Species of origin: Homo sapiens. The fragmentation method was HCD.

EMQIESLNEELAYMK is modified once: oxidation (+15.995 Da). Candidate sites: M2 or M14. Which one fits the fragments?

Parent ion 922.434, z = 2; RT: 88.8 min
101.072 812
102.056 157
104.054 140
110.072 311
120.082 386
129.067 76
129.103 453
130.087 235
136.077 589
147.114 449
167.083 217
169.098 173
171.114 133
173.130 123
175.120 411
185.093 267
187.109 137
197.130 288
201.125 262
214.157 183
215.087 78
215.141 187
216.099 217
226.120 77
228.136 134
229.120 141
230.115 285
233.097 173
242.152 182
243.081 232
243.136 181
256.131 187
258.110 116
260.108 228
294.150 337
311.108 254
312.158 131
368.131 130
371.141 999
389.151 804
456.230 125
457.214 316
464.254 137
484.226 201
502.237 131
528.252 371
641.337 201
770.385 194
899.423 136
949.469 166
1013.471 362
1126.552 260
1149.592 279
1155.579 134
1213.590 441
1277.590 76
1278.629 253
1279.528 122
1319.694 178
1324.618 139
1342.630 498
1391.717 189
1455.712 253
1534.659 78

Evidence: b3 at 389.151, y10 at 1213.590 and y11 at 1342.630. Fits M14. Does not fit M2. The peptide is EMQIESLNEELAYM(+15.99)K; the site is M14.

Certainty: very high, 99%
Peaks accounted for: 101.072: Imm-Q, 102.056: a1, 104.054: Imm-M, 129.103: y1-H2O, 130.087: y1-NH3, 136.077: Imm-Y, 147.114: y1, 173.130: internal SL-CO, 201.125: internal SL, 214.157: internal QI-CO, 215.141: internal IE-CO, 228.136: internal LN, 233.097: a2, 242.152: internal QI, 243.081: b2-H2O, 243.136: internal IE, 260.108: internal MQ, 294.150: y2, 311.108: internal YM(+15.99), 371.141: b3-H2O, 389.151: b3, 457.214: y3, 464.254: y4-CH4SO, 484.226: b4-H2O, 502.237: b4, 528.252: y4, 641.337: y5, 770.385: y6, 899.423: y7, 949.469: y8-CH4SO, 1013.471: y8, 1126.552: y9, 1149.592: y10-CH4SO, 1213.590: y10, 1278.629: y11-CH4SO, 1324.618: y11-H2O, 1342.630: y11, 1391.717: y12-CH4SO, 1455.712: y12